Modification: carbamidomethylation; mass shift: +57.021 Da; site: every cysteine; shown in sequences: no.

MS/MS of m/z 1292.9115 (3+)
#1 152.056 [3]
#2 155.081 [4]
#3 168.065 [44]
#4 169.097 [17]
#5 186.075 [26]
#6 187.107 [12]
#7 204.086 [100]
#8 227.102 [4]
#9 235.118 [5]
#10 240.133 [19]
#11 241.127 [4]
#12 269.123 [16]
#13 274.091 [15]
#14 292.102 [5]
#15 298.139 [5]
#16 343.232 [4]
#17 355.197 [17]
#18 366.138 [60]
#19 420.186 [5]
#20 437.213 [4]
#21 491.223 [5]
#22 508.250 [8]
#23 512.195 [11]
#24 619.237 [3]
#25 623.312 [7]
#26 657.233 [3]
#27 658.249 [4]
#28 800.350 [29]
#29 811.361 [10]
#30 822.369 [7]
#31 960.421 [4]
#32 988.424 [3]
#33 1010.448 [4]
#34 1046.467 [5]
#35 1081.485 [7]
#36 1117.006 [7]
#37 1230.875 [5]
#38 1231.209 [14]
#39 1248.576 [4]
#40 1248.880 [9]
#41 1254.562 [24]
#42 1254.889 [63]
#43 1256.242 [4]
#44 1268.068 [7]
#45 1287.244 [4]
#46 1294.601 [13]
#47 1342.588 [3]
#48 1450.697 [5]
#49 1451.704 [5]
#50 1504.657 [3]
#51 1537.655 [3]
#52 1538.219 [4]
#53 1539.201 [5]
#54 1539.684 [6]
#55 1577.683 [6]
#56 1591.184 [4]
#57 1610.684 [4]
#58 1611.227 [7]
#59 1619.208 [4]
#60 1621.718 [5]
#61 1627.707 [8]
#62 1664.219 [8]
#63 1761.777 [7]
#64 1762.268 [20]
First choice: KNAGNAEDPHTETQQPEATAAATSNPSSMTDTPGNPAAP
How sure: 60%
Fragment matches:
169.097 y2-H2O+
187.107 y2+
240.133 y3-H2O+
355.197 y4+
623.312 y7+
800.350 b8+
811.361 b15++
1010.448 b19++
1081.485 b21++
1117.006 b22++
1268.068 b25++
1287.244 parent-NH3+++
1342.588 y14+
1621.718 b15+
1627.707 b32++
1761.777 b35++
1762.268 b35++ iso1

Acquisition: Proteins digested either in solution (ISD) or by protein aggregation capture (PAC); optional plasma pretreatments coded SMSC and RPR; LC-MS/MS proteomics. Digestion: trypsin. The data were collected using HCD fragmentation.